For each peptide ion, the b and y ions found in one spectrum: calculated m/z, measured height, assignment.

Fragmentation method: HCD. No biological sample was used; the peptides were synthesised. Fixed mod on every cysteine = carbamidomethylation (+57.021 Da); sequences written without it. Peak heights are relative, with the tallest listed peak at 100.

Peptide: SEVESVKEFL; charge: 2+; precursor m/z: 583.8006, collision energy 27
(132.102,16) <y1>
(217.082,100) <b2>
(279.170,9) <y2>
(316.150,26) <b3>
(408.213,1) <y3>
(426.229,3) <y7^2+>
(444.719,2) <b8^2+>
(445.193,7) <b4>
(475.763,8) <y8^2+>
(532.225,2) <b5>
(536.308,23) <y4>
(631.293,3) <b6>
(635.376,12) <y5>
(722.408,46) <y6>
(759.388,1) <b7>
(851.451,50) <y7>
(888.431,24) <b8>
(950.519,42) <y8>
(1035.499,15) <b9>

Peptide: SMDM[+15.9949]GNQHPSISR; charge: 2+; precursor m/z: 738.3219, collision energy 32
(175.119,9) <y1>
(262.151,11) <y2>
(334.107,10) <b3>
(375.235,3) <y3>
(462.267,5) <y4>
(498.254,8) <y9^2+>
(559.320,100) <y5>
(571.772,17) <y10^2+>
(629.286,12) <y11^2+>
(696.379,27) <y6>
(824.437,11) <y7>
(917.324,15) <b8>
(938.480,4) <y8>
(995.502,15) <y9>

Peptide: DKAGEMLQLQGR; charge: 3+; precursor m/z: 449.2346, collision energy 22
(175.119,6) <y1>
(180.603,1) <y3^2+>
(232.140,21) <y2>
(237.145,9) <y4^2+>
(244.129,5) <b2>
(301.174,12) <y5^2+>
(315.166,1) <b3>
(316.639,4) <b6^2+>
(357.716,8) <y6^2+>
(360.199,57) <y3>
(373.181,12) <b7^2+>
(423.237,2) <y7^2+>
(437.210,15) <b8^2+>
(473.283,100) <y4>
(493.752,2) <b9^2+>
(501.230,21) <b5>
(551.787,2) <y10^2+>
(601.342,77) <y5>
(632.271,93) <b6>
(714.426,9) <y6>
(745.355,30) <b7>
(873.413,21) <b8>

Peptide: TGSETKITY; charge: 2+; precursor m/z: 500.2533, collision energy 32
(159.076,95) <b2>
(182.081,100) <y1>
(246.108,21) <b3>
(283.129,62) <y2>
(302.650,1) <b6^2+>
(359.193,9) <b7^2+>
(375.151,18) <b4>
(377.703,4) <y6^2+>
(396.213,6) <y3>
(409.716,4) <b8^2+>
(421.219,2) <y7^2+>
(476.199,9) <b5>
(524.308,20) <y4>
(604.294,18) <b6>
(625.356,50) <y5>
(717.378,51) <b7>
(754.398,17) <y6>
(818.425,24) <b8>
(841.430,27) <y7>
(898.452,24) <y8>

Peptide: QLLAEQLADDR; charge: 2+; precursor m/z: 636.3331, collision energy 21
(175.119,9) <y1>
(242.150,76) <b2>
(290.146,39) <y2>
(355.234,48) <b3>
(359.180,3) <y6^2+>
(405.173,40) <y3>
(423.701,5) <y7^2+>
(426.271,16) <b4>
(459.220,18) <y8^2+>
(476.210,80) <y4>
(515.762,34) <y9^2+>
(555.314,15) <b5>
(572.304,5) <y10^2+>
(589.294,59) <y5>
(683.372,7) <b6>
(717.353,79) <y6>
(796.456,9) <b7>
(846.395,81) <y7>
(867.493,6) <b8>
(917.432,100) <y8>
(982.520,8) <b9>
(1030.516,100) <y9>
(1097.547,2) <b10>
(1143.600,4) <y10>